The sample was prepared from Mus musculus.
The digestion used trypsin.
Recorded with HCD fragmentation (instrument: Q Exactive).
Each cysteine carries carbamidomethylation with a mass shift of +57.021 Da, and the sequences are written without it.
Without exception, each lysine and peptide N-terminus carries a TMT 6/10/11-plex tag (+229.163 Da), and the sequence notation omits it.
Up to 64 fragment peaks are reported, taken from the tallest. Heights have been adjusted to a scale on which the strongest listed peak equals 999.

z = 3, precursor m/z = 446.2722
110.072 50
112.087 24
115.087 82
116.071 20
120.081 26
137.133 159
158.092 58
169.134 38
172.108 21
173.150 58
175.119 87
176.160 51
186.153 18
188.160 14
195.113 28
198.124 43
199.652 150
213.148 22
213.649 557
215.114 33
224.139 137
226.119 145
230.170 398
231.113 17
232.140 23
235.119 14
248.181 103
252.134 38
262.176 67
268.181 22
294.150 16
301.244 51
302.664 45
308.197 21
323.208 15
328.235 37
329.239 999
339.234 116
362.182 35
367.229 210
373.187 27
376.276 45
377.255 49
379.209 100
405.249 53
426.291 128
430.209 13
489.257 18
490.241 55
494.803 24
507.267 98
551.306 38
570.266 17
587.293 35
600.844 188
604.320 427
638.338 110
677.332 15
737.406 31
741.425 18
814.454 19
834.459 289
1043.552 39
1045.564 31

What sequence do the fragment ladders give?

The precursor sits at m/z 446.2722 with charge 3+, so the neutral mass is 1335.795 Da.

Reading the y ions from the C-terminus, with water plus a proton (19.018) as the start:
y1 175.119: +156.101 = R
y2 232.140: +57.021 = G
y3 379.209: +147.069 = F
y4 507.267: +128.058 = Q
y5 604.320: +97.053 = P
y7 814.454: +210.134 = a gap that may be L/I + P (this step gives no order)
Step from the last y ion to MH+: 522.35 = a gap (residues unknown)

b ladder, starting at 1.007 for a proton, read from the N-terminus:
b1 329.239: +328.232 = V with the terminal +229.16
b2 426.291: +97.052 = P

The complement of y 814.454 lies 97.06 from b 426.291: P

Partial sequence: VPP{210.134}PQFGR.

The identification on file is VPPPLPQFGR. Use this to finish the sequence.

210.134: PL, 210.137 by calculation
The whole peptide comes to 1335.787 Da, against 1335.795 measured.

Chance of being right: 0.90
Fragment ions: 112.09 [imm. R-NH3], 120.08 [imm. F], 158.09 [y1-NH3], 175.12 [y1], 215.11 [y2-NH3], 230.17 [tag ion], 232.14 [y2], 294.15 [y5-NH3^2], 301.24 [a1], 302.66 [y5^2], 308.20 [PPL internal], 329.24 [b1], 362.18 [y3-NH3], 373.19 [PQF internal], 379.21 [y3], 405.25 [PPPL internal], 426.29 [b2], 430.21 [PQFG internal], 489.26 [y4-H2O], 490.24 [y4-NH3], 507.27 [y4], 587.29 [y5-NH3], 604.32 [y5], 814.45 [y7]